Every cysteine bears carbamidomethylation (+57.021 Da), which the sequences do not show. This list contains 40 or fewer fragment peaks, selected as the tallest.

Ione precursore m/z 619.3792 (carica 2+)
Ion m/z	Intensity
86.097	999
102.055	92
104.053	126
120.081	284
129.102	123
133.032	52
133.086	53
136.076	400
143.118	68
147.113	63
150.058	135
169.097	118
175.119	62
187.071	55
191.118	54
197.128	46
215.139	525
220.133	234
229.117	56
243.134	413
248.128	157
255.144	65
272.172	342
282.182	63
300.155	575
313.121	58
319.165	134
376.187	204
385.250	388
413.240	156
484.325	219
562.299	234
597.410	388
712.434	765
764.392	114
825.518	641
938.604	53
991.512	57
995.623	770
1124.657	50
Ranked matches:
#1 LEGLIDLVIPR (secure, 99%)
Modified residues: none
Backbone bonds with an ion: 9 of 10
Source protein: Uncharacterized protein (NEMVEDRAFT_v1g112267, A7SBH3)
Protein's organism: Nematostella vectensis
Measured neutral mass: 1236.744 Da
Residues whose order the peaks leave open: V8-I9
Labelled peaks: 86.10 (imm(L/I)) | 995.62 (y9) | 712.43 (y6) | 825.52 (y7) | 300.16 (b3) | 215.14 (a2) | 243.13 (b2) | 597.41 (y5) | 272.17 (y2) | 484.33 (y4) | 413.24 (b4) | 102.06 (imm(E)) | 255.14 (y2-NH3) | 175.12 (y1) | 229.12 (internal-ID) | 187.07 (internal-EG) | 938.60 (y8) | 1124.66 (y10)

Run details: Sample origin: Nematostella vectensis. The digest was prepared with trypsin. Acquired on Q Exactive. The peak lists were processed by MaxQuant, which moves fragments of known charge to their 1+ m/z.